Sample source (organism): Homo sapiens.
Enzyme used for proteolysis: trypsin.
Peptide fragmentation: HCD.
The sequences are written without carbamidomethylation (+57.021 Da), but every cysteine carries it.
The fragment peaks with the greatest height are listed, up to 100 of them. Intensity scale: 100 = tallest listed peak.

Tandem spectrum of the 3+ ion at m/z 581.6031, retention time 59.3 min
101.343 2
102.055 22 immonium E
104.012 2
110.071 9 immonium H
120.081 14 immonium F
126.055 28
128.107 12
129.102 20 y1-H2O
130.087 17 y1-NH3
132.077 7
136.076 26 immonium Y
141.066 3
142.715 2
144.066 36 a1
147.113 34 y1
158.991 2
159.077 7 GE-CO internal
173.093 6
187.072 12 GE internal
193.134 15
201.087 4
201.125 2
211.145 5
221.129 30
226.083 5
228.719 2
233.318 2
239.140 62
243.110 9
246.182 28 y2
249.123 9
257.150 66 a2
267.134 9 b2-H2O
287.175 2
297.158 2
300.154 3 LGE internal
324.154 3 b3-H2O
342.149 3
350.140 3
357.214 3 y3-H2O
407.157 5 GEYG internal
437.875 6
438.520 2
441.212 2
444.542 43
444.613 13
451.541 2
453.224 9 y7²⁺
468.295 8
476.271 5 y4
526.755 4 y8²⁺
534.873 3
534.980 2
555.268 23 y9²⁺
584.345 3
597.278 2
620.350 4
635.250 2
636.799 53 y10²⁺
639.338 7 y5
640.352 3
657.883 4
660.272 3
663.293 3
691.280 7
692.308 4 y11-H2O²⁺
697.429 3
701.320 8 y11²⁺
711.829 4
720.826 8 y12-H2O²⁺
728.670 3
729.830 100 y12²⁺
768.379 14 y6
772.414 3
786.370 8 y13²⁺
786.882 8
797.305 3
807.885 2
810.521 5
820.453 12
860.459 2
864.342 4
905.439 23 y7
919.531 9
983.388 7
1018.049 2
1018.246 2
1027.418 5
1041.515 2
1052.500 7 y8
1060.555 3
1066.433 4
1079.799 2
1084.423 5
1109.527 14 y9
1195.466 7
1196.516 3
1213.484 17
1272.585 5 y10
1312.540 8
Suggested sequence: (+42.01)-ELGEYGFHEYTEVK - 99%
Error: +2.3 ppm
From protein: Aldehyde dehydrogenase 1A1 (ALDH1A1, P00352)
Protein positions: 477-490
Taxon: Homo sapiens